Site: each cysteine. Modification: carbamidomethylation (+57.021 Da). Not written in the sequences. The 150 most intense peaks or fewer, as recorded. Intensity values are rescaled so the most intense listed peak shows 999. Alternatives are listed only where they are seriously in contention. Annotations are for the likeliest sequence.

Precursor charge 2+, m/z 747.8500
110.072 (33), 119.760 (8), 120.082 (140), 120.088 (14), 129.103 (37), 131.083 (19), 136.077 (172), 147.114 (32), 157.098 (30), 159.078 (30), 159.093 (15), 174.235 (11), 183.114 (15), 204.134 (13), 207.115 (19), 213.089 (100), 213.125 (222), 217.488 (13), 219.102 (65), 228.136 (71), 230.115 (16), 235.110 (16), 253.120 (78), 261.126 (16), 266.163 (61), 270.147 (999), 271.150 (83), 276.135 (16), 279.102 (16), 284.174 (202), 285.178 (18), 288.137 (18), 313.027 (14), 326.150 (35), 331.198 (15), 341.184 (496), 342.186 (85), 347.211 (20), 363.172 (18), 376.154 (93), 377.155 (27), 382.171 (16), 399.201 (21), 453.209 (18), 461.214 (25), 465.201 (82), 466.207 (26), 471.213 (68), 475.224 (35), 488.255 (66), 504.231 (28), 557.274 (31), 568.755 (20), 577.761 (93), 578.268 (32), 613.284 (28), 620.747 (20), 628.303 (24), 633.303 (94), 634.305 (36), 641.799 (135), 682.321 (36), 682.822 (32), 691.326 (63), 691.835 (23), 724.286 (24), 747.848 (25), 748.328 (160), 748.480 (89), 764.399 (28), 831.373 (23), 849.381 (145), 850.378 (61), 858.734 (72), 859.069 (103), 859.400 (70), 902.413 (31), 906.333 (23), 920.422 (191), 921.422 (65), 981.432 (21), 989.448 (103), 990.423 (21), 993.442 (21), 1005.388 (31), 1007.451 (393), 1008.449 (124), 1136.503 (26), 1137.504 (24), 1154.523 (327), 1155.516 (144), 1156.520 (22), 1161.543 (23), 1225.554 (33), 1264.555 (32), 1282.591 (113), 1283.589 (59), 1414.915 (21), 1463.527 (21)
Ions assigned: 147.114 y1, 284.174 y2, 399.201 y3, 633.303 y5, 849.381 y7, 920.422 y8, 1007.451 y9, 504.231 y9++, 1154.523 y10, 577.761 y10++, 1225.554 y11, 613.284 y11++, 1282.591 y12, 641.799 y12++, 691.326 y13++, 213.125 b2, 270.147 b3, 341.184 b4, 488.255 b5, 129.103 y1-H2O, 266.163 y2-H2O, 382.171 y3-NH3, 831.373 y7-H2O, 902.413 y8-H2O, 989.448 y9-H2O, 990.423 y9-NH3, 1136.503 y10-H2O, 568.755 y10-H2O++, 1264.555 y12-H2O, 682.321 y13-H2O++, 557.274 b6-H2O, 747.848 parent++, 131.083 int(SA-CO), 157.098 int(VG), 159.078 int(SA), 207.115 int(FS-CO), 228.136 int(VGA), 235.110 int(FS), 276.135 int(GAF), 363.172 int(GAFS), 110.072 imm(H), 120.082 imm(F), 271.150 b3 M+1, 285.178 y2 M+1, 342.186 b4 M+1, 578.268 y10++ M+1, 634.305 y5 M+1, 682.822 y13-H2O++ M+1, 850.378 y7 M+1, 921.422 y8 M+1, 1008.449 y9 M+1, 1137.504 y10-H2O M+1, 1155.516 y10 M+1, 1156.520 y10 M+2, 1283.589 y12 M+1
Possible identities:
1) [+42.0106]-AVGAFSATDSFDHK (confidence 0.99)
Precursor error: +4.5 ppm; Share of listed intensity explained: 75%; Backbone bonds with an ion: 11 of 13; Protein match: Parvalbumin alpha (PVALB, P20472); Precursor neutral mass: 1493.685 Da; Order taken from the database: T8-D9, S10-F11

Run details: The biological source of the sample is Homo sapiens. Cleaved with trypsin. The spectra were recorded with HCD fragmentation.